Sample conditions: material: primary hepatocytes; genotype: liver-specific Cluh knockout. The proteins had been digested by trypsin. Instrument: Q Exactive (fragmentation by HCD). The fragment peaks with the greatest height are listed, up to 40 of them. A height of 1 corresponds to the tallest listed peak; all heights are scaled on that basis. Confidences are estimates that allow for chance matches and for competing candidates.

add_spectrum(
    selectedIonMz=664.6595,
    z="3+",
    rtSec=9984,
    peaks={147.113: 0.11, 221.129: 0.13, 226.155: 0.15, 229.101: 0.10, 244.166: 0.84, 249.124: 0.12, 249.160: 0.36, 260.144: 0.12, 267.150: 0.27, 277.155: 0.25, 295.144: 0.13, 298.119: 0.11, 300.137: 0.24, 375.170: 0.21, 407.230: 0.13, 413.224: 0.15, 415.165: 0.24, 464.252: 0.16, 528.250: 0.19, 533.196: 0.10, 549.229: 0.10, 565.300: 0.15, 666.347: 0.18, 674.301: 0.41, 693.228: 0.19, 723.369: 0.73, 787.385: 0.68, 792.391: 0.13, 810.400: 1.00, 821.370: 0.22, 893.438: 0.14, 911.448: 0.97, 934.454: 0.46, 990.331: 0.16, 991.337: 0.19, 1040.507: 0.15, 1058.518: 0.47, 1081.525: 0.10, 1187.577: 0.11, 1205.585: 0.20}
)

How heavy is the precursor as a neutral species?
1990.957 Da; that is (m/z − 1.00728) times 3.

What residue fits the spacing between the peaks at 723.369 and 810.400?
The observed gap, 87.031, agrees with the residue mass of serine (S), 87.032.

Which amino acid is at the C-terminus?
Lysine, K.

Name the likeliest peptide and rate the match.
MKDPMAIFFTSGTTGYPK (confident, 99%)

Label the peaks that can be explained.
147.11 y1, 221.13 internal FT-CO, 226.16 y2-H2O, 229.10 internal PM, 244.17 y2, 249.12 internal FT, 260.14 b2, 267.15 internal FF-CO, 295.14 internal FF, 300.14 internal PMA, 375.17 b3, 407.23 y3, 413.22 internal PMAI, 415.17 internal DPMA, 464.25 y4, 565.30 y5, 666.35 y6, 674.30 b6, 723.37 y7, 787.39 b7, 792.39 y8-H2O, 810.40 y8, 893.44 y9-H2O, 911.45 y9, 934.45 b8, 1040.51 y10-H2O, 1058.52 y10, 1081.53 b9, 1187.58 y11-H2O, 1205.59 y11